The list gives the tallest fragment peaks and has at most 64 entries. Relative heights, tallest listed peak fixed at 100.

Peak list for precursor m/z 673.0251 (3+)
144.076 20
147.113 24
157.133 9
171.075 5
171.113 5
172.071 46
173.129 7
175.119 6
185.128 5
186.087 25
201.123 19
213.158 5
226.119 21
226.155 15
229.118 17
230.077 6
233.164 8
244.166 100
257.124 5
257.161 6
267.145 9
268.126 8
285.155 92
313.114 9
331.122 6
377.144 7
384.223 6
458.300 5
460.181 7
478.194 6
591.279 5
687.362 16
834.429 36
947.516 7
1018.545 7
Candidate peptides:
1. NGLVETSLGQAIFNDTLPK 99%
Modifications: none
Chemical formula: C89H145N23O30
Precursor error: +0.3 ppm
Bond coverage: 10 of 18
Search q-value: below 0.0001
Precursor neutral mass: 2016.053 Da
Ion assignments: y2+ 244.166, b3+ 285.155, b2+ 172.071, y7+ 834.429, GQ internal 186.087, y1+ 147.113, a2+ 144.076, SL internal 201.123, VE internal 229.118, y6+ 687.362, y2-H2O+ 226.155, NDT-H2O internal 313.114, AI-CO internal 157.133, b3-H2O+ 267.145, b3-NH3+ 268.126, y9+ 1018.545, y8+ 947.516, FND internal 377.144, SL-CO internal 173.129, ND internal 230.077, a3+ 257.161, b4+ 384.223, FNDT internal 478.194, NDT internal 331.122, y4+ 458.300, LV internal 213.158, AI internal 185.128, GL internal 171.113, GQA internal 257.124

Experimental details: Species of origin: Microbacterium sp. LEw-1055. Recorded for this sample: strain: Viu22. The peptides come from proteins digested with trypsin. What were the spectra measured on? Q Exactive HF.